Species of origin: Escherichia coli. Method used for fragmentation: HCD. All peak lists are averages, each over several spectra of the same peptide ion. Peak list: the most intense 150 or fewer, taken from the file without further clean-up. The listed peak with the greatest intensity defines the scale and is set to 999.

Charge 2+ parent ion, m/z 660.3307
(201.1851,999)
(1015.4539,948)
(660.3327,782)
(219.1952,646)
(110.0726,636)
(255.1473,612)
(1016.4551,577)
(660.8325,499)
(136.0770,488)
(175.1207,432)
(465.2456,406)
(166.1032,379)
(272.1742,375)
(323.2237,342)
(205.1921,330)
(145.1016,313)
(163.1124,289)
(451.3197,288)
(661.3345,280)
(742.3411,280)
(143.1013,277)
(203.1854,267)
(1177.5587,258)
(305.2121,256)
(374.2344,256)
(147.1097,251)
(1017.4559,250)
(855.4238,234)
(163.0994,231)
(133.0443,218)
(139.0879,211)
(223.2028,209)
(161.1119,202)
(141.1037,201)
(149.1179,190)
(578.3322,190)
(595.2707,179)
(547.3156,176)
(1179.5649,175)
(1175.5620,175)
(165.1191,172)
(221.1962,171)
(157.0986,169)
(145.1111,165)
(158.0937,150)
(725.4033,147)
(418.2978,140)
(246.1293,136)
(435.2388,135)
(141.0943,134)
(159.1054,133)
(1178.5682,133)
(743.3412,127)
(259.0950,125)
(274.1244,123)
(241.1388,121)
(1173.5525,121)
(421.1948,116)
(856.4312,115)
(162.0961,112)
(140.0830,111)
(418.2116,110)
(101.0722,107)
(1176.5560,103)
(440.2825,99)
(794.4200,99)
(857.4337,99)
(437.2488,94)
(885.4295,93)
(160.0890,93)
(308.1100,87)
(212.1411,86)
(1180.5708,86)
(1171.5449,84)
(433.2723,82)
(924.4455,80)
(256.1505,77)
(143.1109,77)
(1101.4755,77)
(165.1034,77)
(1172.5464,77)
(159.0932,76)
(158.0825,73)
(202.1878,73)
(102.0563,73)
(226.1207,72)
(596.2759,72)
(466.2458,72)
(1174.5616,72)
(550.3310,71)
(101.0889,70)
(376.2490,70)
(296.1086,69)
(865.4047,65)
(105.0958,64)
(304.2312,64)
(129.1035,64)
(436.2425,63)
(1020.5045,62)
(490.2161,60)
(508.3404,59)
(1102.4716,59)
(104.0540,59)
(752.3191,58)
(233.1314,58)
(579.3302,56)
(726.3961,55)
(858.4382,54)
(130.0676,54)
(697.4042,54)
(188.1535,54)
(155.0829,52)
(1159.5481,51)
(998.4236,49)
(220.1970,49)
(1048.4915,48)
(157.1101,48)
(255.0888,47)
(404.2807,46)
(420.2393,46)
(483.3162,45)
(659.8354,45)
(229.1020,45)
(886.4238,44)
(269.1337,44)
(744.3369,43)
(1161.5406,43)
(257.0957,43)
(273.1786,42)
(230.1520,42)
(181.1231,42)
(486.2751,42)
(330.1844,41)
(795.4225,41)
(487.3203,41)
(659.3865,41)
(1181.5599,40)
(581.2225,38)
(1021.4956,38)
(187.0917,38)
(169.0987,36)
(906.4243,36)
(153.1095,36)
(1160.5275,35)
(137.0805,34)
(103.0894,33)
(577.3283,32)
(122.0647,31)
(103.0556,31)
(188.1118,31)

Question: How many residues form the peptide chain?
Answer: 7 amino acid residues.

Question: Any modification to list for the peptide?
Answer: Yes - an iTRAQ 8-plex tag on the N-terminus, carbamidomethylation on C1 and carbamidomethylation on C4.

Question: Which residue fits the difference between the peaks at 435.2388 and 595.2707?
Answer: With a residue mass of 160.0306, cysteine (C) with carbamidomethylation matches the gap of 160.0319.

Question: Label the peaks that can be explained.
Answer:
  175.1207 y1 +R
  272.1742 y2 +P
  435.2388 y3 +Y
  595.2707 y4 +C(cam)
  742.3411 y5 +F
  855.4238 y6 +I
  465.2456 b1 +(itraq8)-C(cam)
  578.3322 b2 +I
  725.4033 b3 +F
  885.4295 b4 +C(cam)
  1048.4915 b5 +Y
  157.1101 y1-H2O
  158.0937 y1-NH3
  255.1473 y2-NH3
  418.2116 y3-NH3
  437.2488 a1
  550.3310 a2
  697.4042 a3
  857.4337 a4
  1020.5045 a5
  660.3327 prec 2+
  421.1948 IFC(cam) internal
  133.0443 immonium C(cam)
  136.0770 immonium Y
  305.2121 tag ion
  137.0805 immonium Y isotope
  256.1505 y2-NH3 isotope
  273.1786 y2 isotope
  436.2425 y3 isotope
  466.2458 b1 isotope
  579.3302 b2 isotope
  596.2759 y4 isotope
  660.8325 prec 2+ isotope
  661.3345 prec 2+ 2nd isotope
  726.3961 b3 isotope
  743.3412 y5 isotope
  744.3369 y5 2nd isotope
  856.4312 y6 isotope
  858.4382 a4 isotope
  886.4238 b4 isotope
  1021.4956 a5 isotope

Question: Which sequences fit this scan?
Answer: (itraq8)-C(cam)IFC(cam)YPR
Confidence: secure, 99%

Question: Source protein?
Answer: Respiratory nitrate reductase 2 beta chain (narY, P19318), residues 243 to 249; number of other genes with the same peptide: 1.